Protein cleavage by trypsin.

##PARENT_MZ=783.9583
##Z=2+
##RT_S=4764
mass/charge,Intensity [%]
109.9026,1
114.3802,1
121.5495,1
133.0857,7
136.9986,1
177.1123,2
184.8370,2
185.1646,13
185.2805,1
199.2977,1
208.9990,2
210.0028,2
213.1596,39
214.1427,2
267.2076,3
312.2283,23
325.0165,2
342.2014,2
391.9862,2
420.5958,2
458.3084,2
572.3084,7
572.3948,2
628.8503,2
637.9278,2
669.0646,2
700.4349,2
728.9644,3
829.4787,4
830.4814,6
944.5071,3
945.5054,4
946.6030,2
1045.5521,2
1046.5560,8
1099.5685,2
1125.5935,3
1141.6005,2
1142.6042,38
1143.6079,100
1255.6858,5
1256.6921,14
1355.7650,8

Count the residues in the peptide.
14 residues.

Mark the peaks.
y4 = 458.31; y6 = 700.43; y7 = 829.48; y8 = 944.51; y9 = 1045.55; y10 = 1142.60; y11 = 1255.69; b2 = 213.16; b3 = 312.23; a2 = 185.16; int(ELV) = 342.20

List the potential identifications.
VLVIPTDEELVIAR
Match probability: 0.99

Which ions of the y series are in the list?
y4, y6, y7, y8, y9, y10 and y11.

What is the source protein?
Acetate kinase (ackA, P63413), residues 376 to 389.

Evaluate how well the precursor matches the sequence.
The theoretical value, m/z 783.9587, yields a relative error of -0.5 ppm.